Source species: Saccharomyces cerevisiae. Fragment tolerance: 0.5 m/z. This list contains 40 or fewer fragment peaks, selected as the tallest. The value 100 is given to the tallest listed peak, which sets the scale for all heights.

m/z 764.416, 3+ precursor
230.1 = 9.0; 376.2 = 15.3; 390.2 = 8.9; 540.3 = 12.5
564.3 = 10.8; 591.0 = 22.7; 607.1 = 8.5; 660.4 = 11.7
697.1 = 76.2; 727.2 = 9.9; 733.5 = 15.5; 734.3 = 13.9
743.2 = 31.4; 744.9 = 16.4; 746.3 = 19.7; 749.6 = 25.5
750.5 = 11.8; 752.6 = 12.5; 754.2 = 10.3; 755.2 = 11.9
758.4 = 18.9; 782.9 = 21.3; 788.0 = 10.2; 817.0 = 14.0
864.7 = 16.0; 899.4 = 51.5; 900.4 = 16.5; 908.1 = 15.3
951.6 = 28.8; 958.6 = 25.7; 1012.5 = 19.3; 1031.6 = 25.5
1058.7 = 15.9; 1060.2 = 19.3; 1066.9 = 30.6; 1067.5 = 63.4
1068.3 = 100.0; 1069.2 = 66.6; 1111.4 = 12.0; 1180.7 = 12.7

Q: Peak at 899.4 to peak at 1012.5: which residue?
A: Measured gap 113.1 versus residue mass 113.1: a match to leucine or isoleucine (L/I).

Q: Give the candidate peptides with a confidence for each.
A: (tmt)-C(cam)SSYGDLVTSQMK(tmt)K(tmt)
Est. probability: 0.99

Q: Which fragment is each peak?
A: 376.2 y1, 733.5 y2, 540.3 y5^2+, 1180.7 y6, 591.0 y6^2+, 697.1 y8^2+, 782.9 y10^2+, 908.1 y12^2+, 951.6 y13^2+, 390.2 b1, 564.3 b3, 727.2 b4, 899.4 b6, 1012.5 b7, 1111.4 b8, 607.1 b9^2+, 958.6 b13^2+, 864.7 y3 or y11^2+, 758.4 parent-H2O^3+, 900.4 b6 isotope